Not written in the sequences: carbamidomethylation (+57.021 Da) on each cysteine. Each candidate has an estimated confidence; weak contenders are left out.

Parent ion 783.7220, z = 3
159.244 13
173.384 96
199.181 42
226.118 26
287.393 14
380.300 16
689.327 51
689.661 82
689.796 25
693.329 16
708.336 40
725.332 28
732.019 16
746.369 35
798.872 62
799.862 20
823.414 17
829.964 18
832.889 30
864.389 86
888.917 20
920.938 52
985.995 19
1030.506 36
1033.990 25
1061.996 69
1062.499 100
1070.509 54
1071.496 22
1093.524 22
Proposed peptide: LLGPQLMFAGGGHPTTAWYGM[Oxidation]K
ID confidence: fairly confident
Runners-up: nothing close
PTMs: oxidation on M21; Intensity explained: 60%; Backbone bonds with an ion: 7 of 21; Protein: Prolipoprotein diacylglyceryl transferase (lgt, A0A0D8FWM8); Taxon: Ferrimicrobium acidiphilum; Neutral mass: 2348.144 Da
Interpreted peaks:
1070.509,y(9)
725.332,y(14)++
798.872,y(15)++
864.389,y(16)++
920.938,y(17)++
689.327,y(19)+++
1061.996,y(20)++
708.336,y(20)+++
1093.524,b(21)-NH3++
199.181,a(2)
689.661,y(19)+++ isotope
1062.499,y(20)++ isotope

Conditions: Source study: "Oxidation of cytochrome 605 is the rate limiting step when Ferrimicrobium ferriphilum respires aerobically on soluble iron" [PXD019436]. The sample was obtained from Ferrimicrobium acidiphilum DSM 19497. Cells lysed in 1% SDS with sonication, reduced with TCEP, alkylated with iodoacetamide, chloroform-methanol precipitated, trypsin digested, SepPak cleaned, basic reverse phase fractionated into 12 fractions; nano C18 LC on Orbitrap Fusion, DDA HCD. Sample conditions: strain: DSM 19497; material: cells. The digesting enzyme was trypsin. Tandem mass spectra were obtained on Orbitrap Fusion by means of HCD fragmentation.